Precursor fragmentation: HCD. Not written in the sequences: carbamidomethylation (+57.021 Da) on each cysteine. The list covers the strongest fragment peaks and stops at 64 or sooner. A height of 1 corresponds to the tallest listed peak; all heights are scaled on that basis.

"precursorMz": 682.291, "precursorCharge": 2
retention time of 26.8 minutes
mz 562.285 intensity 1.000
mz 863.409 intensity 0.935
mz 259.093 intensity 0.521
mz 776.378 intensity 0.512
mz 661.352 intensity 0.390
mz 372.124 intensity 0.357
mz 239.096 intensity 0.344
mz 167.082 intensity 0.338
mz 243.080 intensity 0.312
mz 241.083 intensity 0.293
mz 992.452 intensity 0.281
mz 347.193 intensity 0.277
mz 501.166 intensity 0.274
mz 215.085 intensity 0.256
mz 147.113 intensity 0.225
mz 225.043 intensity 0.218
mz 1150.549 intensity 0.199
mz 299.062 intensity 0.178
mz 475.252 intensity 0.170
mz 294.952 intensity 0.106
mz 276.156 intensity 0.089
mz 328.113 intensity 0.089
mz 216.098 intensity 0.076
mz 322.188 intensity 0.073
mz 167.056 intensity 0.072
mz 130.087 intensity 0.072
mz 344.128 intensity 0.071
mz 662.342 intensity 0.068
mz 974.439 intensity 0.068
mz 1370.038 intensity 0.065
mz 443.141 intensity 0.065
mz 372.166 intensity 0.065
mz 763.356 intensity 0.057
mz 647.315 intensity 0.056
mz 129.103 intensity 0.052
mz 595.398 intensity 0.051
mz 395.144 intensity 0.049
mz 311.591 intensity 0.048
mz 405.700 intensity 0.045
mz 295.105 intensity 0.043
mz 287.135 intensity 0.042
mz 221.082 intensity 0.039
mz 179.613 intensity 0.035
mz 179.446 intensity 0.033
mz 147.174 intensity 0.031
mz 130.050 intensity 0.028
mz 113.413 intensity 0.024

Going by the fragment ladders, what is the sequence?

Since the precursor at m/z 682.291 has charge 2+, its neutral mass is 1362.567 Da.

y series | from C-terminus | start H2O + H+ (19.018):
y1 147.113: +128.095 = K
y2 276.156: +129.043 = E
y3 347.193: +71.037 = A
y4 475.252: +128.059 = Q
y5 562.285: +87.033 = S
y6 661.352: +99.067 = V
y7 776.378: +115.026 = D
y8 863.409: +87.031 = S
y9 992.452: +129.043 = E
Between the last y ion and the whole peptide (MH+): 371.12 = an unresolved gap

Beginning at a proton (1.007), read the b ions from the N-terminus:
b? 243.080: +242.073 = an unresolved gap
b? 372.124: +129.044 = E
b? 501.166: +129.042 = E

The steps fix <242.073>EESDVSQAEK, where a mass stands for residues that they leave open.

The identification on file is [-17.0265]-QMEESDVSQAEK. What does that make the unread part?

The gap of 242.073 is [-17.0265]-QM, calculated 242.073.
The peptide's calculated mass is 1362.561 Da.

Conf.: 0.99
Assigned peaks: 147.11 y(1) | 276.16 y(2) | 347.19 y(3) | 475.25 y(4) | 562.29 y(5) | 661.35 y(6) | 776.38 y(7) | 863.41 y(8) | 992.45 y(9) | 243.08 b(2) | 372.12 b(3) | 501.17 b(4) | 129.10 y(1)-H2O | 130.09 y(1)-NH3 | 974.44 y(9)-H2O | 215.09 a(2) | 344.13 a(3) | 216.10 internal SQ | 241.08 internal EE-H2O | 259.09 internal EE | 287.14 internal SQA